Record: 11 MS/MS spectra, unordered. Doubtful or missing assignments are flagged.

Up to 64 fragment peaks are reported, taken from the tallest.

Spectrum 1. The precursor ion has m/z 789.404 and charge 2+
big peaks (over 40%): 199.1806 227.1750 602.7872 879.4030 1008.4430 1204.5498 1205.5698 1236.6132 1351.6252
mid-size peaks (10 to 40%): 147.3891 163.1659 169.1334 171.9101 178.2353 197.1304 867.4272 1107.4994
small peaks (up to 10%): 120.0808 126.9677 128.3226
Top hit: IIFPVEGEC(+57.02)LTSGR
How sure: probable
Share of listed intensity explained: 70%
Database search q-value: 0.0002
Precursor neutral mass: 1576.793 Da
Peak assignments: immonium F (120.0808) | a2 (199.1806) | b2 (227.1750) | y11(2+) (602.7872) | y8 (879.4030) | y9 (1008.4430) | y10 (1107.4994) | y11 (1204.5498) | y12 (1351.6252)

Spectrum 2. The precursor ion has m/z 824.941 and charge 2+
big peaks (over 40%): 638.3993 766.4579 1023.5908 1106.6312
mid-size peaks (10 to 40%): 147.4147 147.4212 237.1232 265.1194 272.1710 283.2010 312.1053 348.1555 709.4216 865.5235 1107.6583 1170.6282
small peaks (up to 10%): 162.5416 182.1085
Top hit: TYTLM(+15.99)GTVGAPGLVPR
How sure: confident
Share of listed intensity explained: 79%
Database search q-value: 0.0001
Precursor neutral mass: 1647.867 Da
Peak assignments: a2 (237.1232) | b2 (265.1194) | y2 (272.1710) | b3-H2O (348.1555) | y6 (638.3993) | y8 (766.4579) | y9 (865.5235) | y11 (1023.5908) | y12-CH4SO (1106.6312) | y12 (1170.6282)

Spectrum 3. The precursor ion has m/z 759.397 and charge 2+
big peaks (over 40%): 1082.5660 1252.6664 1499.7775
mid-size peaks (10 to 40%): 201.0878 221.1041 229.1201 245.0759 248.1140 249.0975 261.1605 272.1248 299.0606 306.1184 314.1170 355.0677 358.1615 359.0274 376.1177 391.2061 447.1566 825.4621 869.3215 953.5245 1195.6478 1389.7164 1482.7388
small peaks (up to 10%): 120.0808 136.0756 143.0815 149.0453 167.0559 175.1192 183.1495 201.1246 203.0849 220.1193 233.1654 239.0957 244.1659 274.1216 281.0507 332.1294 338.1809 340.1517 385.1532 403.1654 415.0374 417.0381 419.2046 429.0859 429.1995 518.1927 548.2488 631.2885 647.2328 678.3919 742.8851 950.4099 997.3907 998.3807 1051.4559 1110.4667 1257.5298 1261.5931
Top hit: QHGIEQFINLYR
How sure: confident
Share of listed intensity explained: 40%
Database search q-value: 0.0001
Precursor neutral mass: 1516.779 Da
Peak assignments: immonium F (120.0808) | immonium Y (136.0756) | y1 (175.1192) | b2-H2O (248.1140) | b2-NH3 (249.0975) | b3-NH3 (306.1184) | y2 (338.1809) | b4-NH3 (419.2046) | b5-NH3 (548.2488) | y5 (678.3919) | y6 (825.4621) | y7 (953.5245) | y8 (1082.5660) | y9 (1195.6478) | y10 (1252.6664) | y11 (1389.7164)

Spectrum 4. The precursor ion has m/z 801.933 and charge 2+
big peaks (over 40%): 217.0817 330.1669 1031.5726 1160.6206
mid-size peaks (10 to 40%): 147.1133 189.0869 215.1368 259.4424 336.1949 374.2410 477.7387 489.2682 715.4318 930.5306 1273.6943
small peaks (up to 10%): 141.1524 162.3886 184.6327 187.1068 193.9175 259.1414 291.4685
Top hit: SEIIETSQLIDNLK
How sure: confident
Share of listed intensity explained: 82%
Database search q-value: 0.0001
Precursor neutral mass: 1601.851 Da
Peak assignments: y1 (147.1133) | a2 (189.0869) | b2 (217.0817) | b3 (330.1669) | y3 (374.2410) | y4 (489.2682) | y6 (715.4318) | y8 (930.5306) | y9 (1031.5726) | y10 (1160.6206) | y11 (1273.6943)

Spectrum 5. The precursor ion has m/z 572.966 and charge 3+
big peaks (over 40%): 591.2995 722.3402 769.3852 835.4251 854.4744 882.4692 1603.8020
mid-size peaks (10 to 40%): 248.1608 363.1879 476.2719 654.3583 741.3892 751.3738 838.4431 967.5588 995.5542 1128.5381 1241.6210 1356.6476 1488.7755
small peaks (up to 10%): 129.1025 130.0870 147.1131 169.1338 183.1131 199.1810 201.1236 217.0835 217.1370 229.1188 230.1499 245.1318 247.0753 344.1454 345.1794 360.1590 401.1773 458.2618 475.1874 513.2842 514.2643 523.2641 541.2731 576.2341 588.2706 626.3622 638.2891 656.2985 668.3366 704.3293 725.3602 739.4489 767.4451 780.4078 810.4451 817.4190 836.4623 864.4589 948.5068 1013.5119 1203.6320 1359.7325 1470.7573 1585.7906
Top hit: LDERPGTIIMDIDTK
How sure: confident
Share of listed intensity explained: 87%
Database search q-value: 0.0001
Precursor neutral mass: 1715.876 Da
Peak assignments: y1-H2O (129.1025) | y1-NH3 (130.0870) | y1 (147.1131) | a2 (201.1236) | int(DT) (217.0835) | int(IM-CO) (217.1370) | b2 (229.1188) | y2-H2O (230.1499) | int(IM) (245.1318) | int(MD) (247.0753) | y2 (248.1608) | int(DID) (344.1454) | y3-H2O (345.1794) | int(IMD) (360.1590) | y3 (363.1879) | int(DER) (401.1773) | y4-H2O (458.2618) | int(MDID) (475.1874) | y4 (476.2719) | b4 (514.2643) | y5 (591.2995) | b6 (668.3366) | y6-H2O (704.3293) | y6 (722.3402) | a7 (741.3892) | b7-H2O (751.3738) | b7 (769.3852) | y7-H2O (817.4190) | y7 (835.4251) | a8 (854.4744) | b8-H2O (864.4589) | b8 (882.4692) | y8 (948.5068) | a9 (967.5588) | b9 (995.5542) | y11 (1203.6320) | b11 (1241.6210) | y12 (1359.7325) | y13-H2O (1470.7573) | y13 (1488.7755) | y14-H2O (1585.7906) | y14 (1603.8020)

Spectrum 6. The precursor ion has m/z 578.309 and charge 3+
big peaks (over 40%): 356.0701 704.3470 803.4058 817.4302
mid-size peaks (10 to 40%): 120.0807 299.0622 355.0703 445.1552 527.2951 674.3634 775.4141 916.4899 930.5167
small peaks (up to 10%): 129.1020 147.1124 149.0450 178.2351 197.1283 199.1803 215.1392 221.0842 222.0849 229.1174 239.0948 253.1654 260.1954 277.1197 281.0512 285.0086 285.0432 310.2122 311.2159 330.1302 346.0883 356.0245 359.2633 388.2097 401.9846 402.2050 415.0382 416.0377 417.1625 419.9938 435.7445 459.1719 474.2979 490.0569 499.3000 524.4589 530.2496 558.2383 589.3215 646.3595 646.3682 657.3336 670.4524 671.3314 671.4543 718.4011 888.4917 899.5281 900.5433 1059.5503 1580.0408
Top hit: IRQEFEILDDDVIK
How sure: confident
Share of listed intensity explained: 70%
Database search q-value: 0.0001
Precursor neutral mass: 1731.905 Da
Peak assignments: immonium F (120.0807) | y1-H2O (129.1020) | y1 (147.1124) | int(LD) (229.1174) | b2-NH3 (253.1654) | y2 (260.1954) | int(EF) (277.1197) | int(DDV) (330.1302) | int(DDD) (346.0883) | y3 (359.2633) | b6(2+) (402.2050) | int(DDDV) (445.1552) | int(LDDD) (459.1719) | y4 (474.2979) | a4 (499.3000) | b4 (527.2951) | y5 (589.3215) | a5 (646.3682) | b5-NH3 (657.3336) | b5 (674.3634) | y6 (704.3470) | a6 (775.4141) | b6 (803.4058) | y7 (817.4302) | a7 (888.4917) | b7 (916.4899) | y8 (930.5167) | y9 (1059.5503)

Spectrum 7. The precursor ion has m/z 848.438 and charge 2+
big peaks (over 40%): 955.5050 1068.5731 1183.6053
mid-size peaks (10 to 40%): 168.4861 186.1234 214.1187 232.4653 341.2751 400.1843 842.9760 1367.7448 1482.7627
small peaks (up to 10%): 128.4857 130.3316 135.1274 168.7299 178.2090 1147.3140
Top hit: NVDAIDIGNGLYLYR
How sure: probable
Share of listed intensity explained: 76%
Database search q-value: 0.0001
Precursor neutral mass: 1694.861 Da
Peak assignments: a2 (186.1234) | b2 (214.1187) | b4 (400.1843) | y8 (955.5050) | y9 (1068.5731) | y10 (1183.6053) | y12 (1367.7448) | y13 (1482.7627)

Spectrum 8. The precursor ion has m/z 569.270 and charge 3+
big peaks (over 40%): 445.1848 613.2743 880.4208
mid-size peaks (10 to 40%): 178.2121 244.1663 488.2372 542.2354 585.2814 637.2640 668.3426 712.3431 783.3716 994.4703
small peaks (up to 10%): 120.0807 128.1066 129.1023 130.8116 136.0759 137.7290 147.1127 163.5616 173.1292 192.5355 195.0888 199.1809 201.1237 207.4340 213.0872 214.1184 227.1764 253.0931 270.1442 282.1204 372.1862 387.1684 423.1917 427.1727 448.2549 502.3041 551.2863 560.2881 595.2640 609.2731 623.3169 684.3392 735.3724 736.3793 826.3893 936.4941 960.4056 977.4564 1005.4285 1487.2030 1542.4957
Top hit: HGSYPAVNPDGYGFPK
How sure: confident
Share of listed intensity explained: 73%
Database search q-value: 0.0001
Precursor neutral mass: 1704.788 Da
Peak assignments: immonium F (120.0807) | y1-H2O (129.1023) | immonium Y (136.0759) | y1 (147.1127) | b2 (195.0888) | int(PD) (213.0872) | int(VN) (214.1184) | y2 (244.1663) | b3 (282.1204) | b4-H2O (427.1727) | b4 (445.1848) | y4 (448.2549) | b5 (542.2354) | a6 (585.2814) | b6-H2O (595.2640) | b6 (613.2743) | int(PDGYGF) (637.2640) | y6 (668.3426) | b7 (712.3431) | y7 (783.3716) | b8 (826.3893) | y8 (880.4208) | y9 (994.4703)

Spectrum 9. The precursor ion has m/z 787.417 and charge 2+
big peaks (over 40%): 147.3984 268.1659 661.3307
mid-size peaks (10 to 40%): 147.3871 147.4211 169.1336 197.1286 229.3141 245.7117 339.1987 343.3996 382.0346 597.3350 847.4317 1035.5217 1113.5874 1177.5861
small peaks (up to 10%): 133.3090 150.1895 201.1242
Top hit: TVPVAASTSVPAQAM(+15.99)K
How sure: probable
Share of listed intensity explained: 54%
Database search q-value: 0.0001
Precursor neutral mass: 1572.819 Da
Peak assignments: b2 (201.1242) | int(PVA) (268.1659) | y6-CH4SO (597.3350) | y6 (661.3307) | y8 (847.4317) | y10 (1035.5217) | y12-CH4SO (1113.5874) | y12 (1177.5861)

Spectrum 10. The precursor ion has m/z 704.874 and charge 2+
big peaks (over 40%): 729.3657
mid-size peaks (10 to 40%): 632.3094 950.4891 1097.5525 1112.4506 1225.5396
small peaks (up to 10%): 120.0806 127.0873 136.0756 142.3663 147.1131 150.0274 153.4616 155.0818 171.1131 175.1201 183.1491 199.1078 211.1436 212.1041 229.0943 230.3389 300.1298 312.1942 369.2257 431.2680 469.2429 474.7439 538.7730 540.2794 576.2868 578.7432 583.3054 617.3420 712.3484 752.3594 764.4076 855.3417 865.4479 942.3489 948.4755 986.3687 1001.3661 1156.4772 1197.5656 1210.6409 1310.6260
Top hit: TPLFWFFTPPR
How sure: confident
Share of listed intensity explained: 23%
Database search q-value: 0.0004
Precursor neutral mass: 1407.733 Da
Peak assignments: immonium F (120.0806) | a2 (171.1131) | y1 (175.1201) | b2 (199.1078) | b3 (312.1942) | y3 (369.2257) | y8-H2O(2+) (540.2794) | y5 (617.3420) | y6 (764.4076) | y7 (950.4891) | y8 (1097.5525) | y9 (1210.6409)

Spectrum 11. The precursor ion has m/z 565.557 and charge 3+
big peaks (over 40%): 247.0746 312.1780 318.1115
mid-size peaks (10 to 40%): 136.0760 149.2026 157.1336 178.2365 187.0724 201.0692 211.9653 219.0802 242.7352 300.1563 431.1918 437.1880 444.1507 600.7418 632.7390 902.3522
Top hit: MDALM(+15.99)NTDNDMDHR
How sure: likely
Other contenders: MDALMNTDNDM(+15.99)DHR [unlikely]
Positional isomers that this scan does not fully resolve.
Precursor neutral mass: 1693.649 Da
Peak assignments (best match): int(DA) (187.0724) | a2 (219.0802) | b2 (247.0746) | int(DAL) (300.1563) | y2 (312.1780) | b3 (318.1115) | b4 (431.1918) | y10-CH4SO(2+) (600.7418) | y10(2+) (632.7390)

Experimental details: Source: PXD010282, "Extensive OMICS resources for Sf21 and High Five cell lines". Species in the dataset: Spodoptera frugiperda and Trichoplusia ni. Digestion: trypsin. Peaks come from MaxQuant's processed lists, in which most multiply charged fragments are given as 1+.